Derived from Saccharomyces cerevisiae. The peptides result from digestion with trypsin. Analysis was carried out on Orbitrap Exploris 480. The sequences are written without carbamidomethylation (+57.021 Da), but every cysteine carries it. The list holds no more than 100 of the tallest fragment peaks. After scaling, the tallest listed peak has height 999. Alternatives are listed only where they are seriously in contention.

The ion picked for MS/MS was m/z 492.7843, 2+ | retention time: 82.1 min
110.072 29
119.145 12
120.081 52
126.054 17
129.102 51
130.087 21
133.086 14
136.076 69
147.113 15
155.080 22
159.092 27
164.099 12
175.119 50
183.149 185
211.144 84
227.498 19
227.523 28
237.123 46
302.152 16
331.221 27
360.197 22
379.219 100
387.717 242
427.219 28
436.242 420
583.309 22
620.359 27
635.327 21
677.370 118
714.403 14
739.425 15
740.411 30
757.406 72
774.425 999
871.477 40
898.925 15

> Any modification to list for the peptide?
The answer is no.

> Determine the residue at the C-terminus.
Arginine, R.

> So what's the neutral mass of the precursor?
Subtract 1.00728 from the m/z and multiply the result by 2: 983.554 Da.

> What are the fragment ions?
{"y1 +R": 175.119, "y3 +NA": 360.197, "y5 +FI": 620.359, "y6 +G": 677.370, "y7 +P": 774.425, "y7++": 387.717, "y8 +P": 871.477, "y8++": 436.242, "b2 +LP": 211.144, "y7-NH3": 757.406, "a2": 183.149, "internal PG": 155.080, "internal PGF": 302.152, "imm. F": 120.081}

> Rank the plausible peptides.
LPPGFINAR
Confidence in the match: confident
Also possible: none